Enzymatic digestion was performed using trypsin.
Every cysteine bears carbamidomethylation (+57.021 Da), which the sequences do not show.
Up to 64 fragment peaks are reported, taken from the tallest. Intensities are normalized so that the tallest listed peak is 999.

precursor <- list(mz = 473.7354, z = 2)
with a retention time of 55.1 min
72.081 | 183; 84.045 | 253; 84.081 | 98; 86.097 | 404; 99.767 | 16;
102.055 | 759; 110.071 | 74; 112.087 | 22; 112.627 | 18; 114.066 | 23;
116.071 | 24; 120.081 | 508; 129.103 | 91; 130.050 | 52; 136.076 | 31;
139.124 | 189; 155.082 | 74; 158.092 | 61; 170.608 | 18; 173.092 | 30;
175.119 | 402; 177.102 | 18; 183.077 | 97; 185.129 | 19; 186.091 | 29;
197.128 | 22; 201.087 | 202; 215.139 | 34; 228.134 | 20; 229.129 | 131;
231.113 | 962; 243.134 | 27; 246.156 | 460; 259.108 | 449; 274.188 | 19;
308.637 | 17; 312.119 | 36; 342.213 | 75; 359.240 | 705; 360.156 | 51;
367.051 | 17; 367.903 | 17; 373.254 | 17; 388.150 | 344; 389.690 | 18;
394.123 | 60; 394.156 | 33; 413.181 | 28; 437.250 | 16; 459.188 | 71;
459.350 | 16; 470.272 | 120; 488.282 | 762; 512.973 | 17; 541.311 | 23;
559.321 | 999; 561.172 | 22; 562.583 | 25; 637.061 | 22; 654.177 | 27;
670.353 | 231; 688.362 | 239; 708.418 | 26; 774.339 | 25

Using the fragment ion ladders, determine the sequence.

The 2+ precursor ion, m/z 473.7354, has neutral mass 945.456 Da.

Series: y; read from: C-terminus; start: water plus a proton (19.018):
y1 175.119: +156.101 = R
y2 246.156: +71.037 = A
y3 359.240: +113.084 = L/I
y4 488.282: +129.042 = E
y5 559.321: +71.039 = A
y6 688.362: +129.041 = E
The whole peptide (MH+) lies 258.10 above the last y ion, matching possibly E + E

b-ion series, N-terminus onward, starting at 1.007 (a proton):
b2 259.108: +258.101 = possibly E + E
b3 388.150: +129.042 = E
b4 459.188: +71.038 = A

That gives {258.101}EAELAR; these steps do not settle the rest. Read L as L or I.

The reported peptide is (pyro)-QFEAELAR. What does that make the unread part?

258.101 Da is (pyro)-QF, whose residues add up to 258.100.
Total: 945.456 Da calculated, 945.456 Da from the precursor.

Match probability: 0.99
Ions assigned:
y1: 175.119
y2: 246.156
y3: 359.240
y4: 488.282
y5: 559.321
y6: 688.362
b2: 259.108
b3: 388.150
b4: 459.188
y1-NH3: 158.092
y2-NH3: 229.129
y3-NH3: 342.213
y4-H2O: 470.272
y5-H2O: 541.311
y6-H2O: 670.353
a1: 84.045
a2: 231.113
a3: 360.156
internal EA-CO: 173.092
internal EA-H2O: 183.077
internal LA: 185.129
internal EA: 201.087
internal EL-CO: 215.139
internal EL: 243.134
Imm-L/I: 86.097
Imm-E: 102.055
Imm-R-NH3: 112.087
Imm-F: 120.081